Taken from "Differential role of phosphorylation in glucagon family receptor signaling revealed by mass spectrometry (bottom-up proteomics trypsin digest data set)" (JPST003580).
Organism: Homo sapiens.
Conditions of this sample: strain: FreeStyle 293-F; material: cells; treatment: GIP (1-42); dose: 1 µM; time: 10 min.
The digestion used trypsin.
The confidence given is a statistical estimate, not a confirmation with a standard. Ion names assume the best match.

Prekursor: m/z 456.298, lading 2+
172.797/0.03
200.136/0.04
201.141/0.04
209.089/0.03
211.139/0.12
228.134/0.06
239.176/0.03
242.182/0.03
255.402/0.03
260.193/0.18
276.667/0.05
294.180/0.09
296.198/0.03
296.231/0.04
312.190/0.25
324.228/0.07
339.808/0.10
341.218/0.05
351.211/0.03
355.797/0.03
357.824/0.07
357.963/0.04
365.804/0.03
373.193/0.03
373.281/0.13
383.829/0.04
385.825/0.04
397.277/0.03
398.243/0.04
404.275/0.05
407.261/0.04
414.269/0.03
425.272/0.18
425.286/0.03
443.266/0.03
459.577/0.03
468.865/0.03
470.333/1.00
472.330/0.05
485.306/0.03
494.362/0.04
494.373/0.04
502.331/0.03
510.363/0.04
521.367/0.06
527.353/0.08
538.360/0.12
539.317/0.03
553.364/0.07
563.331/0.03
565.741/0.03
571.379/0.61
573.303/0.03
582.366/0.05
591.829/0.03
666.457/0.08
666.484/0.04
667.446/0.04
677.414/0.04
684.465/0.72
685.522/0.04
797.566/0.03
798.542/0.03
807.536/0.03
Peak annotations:
| m/z | ion |
|---|---|
| 260.193 | y2 +IK |
| 373.281 | y3 +I |
| 470.333 | y4 +P |
| 571.379 | y5 +T |
| 684.465 | y6 +L |
| 228.134 | b2 +(cam)-GL |
| 341.218 | b3 +L |
| 539.317 | b5 +TP |
| 553.364 | y5-18 |
| 666.457 | y6-18 |
| 200.136 | a2 |
| 294.180 | internal LTP-18 |
| 312.190 | internal LTP |
| 324.228 | internal PII |
| 425.272 | internal LLTP |
Plausible peptides:
1. (cam)-GLLTPIIK: 70%
Neutral mass: 910.581 Da